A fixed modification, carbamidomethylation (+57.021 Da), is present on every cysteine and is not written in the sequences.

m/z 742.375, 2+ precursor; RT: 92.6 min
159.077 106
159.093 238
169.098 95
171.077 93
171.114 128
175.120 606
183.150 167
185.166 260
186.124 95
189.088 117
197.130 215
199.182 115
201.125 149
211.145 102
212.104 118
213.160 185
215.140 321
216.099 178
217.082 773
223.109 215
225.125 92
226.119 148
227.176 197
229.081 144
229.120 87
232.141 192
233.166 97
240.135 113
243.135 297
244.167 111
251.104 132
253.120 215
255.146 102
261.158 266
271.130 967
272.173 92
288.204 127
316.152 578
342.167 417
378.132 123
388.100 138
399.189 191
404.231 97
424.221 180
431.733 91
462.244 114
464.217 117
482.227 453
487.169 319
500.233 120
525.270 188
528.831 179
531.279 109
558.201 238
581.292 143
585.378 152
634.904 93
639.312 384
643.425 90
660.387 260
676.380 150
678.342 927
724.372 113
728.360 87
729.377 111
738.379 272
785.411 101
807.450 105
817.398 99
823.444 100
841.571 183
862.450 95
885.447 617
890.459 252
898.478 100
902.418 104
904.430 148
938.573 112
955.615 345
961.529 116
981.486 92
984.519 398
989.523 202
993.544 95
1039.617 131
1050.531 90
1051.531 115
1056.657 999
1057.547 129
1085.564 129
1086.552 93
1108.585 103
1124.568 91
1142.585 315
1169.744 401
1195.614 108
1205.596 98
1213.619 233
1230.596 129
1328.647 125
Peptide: (ac)-IDAGTVFVNTYNK
Match probability: 0.85
Other candidates: other - 0.15
Modifications: acetylation on the N-terminus
Calculated mass: 1482.7355 Da
Backbone bonds with an ion: 11 of 12
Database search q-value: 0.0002
Precursor neutral mass: 1482.735 Da
Residues the ladder does not order: N12-K13
Peak identities:
ion	m/z
a2	243.135
b2-H2O	253.120
y2	261.158
b2	271.130
b3	342.167
b4	399.189
y3	424.221
b5-H2O	482.227
b5	500.233
y4	525.270
b6-H2O	581.292
y5	639.312
b7-H2O	728.360
y6	738.379
y7	885.447
y8	984.519
y9	1085.564
y10-H2O	1124.568
y10	1142.585
y11-H2O	1195.614
b11-H2O	1205.596
y11	1213.619
y12	1328.647

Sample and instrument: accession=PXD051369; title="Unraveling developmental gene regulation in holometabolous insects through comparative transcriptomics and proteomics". Taxon: Bombyx mori. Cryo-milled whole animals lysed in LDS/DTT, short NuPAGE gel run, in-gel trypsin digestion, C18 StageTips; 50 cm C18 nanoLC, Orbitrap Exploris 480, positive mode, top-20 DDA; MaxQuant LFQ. The sample: material: whole animal; time: pupa, day 3 post-pupation; stage: pupa. Proteolysis: trypsin. Instrument: Orbitrap Exploris 480; fragmentation: HCD.